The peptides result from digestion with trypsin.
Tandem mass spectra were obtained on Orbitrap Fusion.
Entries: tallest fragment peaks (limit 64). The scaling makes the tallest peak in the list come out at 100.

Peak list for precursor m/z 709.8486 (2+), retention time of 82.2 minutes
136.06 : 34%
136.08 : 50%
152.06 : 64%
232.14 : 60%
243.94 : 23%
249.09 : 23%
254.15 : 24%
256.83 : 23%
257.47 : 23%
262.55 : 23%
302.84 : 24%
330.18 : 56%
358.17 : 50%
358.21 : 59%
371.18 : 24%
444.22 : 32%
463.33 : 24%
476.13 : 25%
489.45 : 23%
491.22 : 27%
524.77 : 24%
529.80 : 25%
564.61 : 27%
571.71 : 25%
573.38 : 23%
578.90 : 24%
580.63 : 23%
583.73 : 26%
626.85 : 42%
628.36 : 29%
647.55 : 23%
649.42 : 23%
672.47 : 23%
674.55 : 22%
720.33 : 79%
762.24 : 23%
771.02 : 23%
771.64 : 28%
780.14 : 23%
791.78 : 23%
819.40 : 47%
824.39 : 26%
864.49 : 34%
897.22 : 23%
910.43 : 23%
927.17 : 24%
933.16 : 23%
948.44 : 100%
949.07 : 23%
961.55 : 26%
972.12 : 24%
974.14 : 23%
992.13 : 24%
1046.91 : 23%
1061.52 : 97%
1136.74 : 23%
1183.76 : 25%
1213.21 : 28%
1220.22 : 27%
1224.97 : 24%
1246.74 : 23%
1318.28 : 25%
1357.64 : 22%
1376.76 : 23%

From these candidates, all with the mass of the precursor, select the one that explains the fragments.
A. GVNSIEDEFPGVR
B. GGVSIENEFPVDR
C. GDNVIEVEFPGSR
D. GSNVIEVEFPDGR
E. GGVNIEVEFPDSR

Candidate D, GSNVIEVEFPDGR.

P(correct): 99%
Peak assignments:
948.44  y8
1061.52  y9
720.33  y6
232.14  y2
330.18  a4
358.17  b4
819.40  y7
444.22  y4